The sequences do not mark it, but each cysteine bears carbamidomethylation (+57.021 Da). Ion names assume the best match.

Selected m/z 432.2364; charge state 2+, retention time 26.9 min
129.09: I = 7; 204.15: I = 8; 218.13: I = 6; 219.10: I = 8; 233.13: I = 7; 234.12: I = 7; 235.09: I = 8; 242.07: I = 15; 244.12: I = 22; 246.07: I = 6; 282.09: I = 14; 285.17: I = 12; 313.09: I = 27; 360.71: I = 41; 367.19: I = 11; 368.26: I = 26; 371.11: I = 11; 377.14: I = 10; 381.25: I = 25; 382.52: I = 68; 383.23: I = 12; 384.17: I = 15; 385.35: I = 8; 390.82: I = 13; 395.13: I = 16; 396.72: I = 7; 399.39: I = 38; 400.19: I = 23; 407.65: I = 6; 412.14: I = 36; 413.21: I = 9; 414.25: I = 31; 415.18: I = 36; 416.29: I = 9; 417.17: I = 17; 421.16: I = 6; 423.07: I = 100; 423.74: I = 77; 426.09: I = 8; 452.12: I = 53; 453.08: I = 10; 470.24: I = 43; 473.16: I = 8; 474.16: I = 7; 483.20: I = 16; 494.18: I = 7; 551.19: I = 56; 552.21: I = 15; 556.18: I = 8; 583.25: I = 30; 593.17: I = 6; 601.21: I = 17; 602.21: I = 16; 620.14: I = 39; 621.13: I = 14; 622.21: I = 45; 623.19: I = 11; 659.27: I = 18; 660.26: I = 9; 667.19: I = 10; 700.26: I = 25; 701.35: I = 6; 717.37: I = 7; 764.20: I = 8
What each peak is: {"452.12": "y4", "551.19": "y5", "622.21": "y6", "368.26": "y7 2+", "396.72": "y8 2+", "242.07": "b3", "313.09": "b4", "412.14": "b5", "483.20": "b6", "384.17": "a5", "423.07": "precursor-H2O 2+", "413.21": "b5 M+1", "453.08": "y4 M+1", "623.19": "y6 M+1"}
Possible peptides: {"AGLAVASM[+15.9949]K": "99%"}
Modifications: oxidation on M8 | Calculated monoisotopic mass: 862.4582 Da | Bonds covered: 6 of 8 | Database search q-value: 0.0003 | Taxon: Escherichia coli | Residues the ladder does not order: S7-K9

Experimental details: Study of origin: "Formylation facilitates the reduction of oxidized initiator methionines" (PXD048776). Species: Escherichia coli. Recorded for this sample: method: C18 nanoLC, Orbitrap Fusion Lumos, positive mode, DDA CID. The protease here was trypsin. Precursor fragmentation: CID. Fragment masses are of low resolution, good to about 0.5 m/z.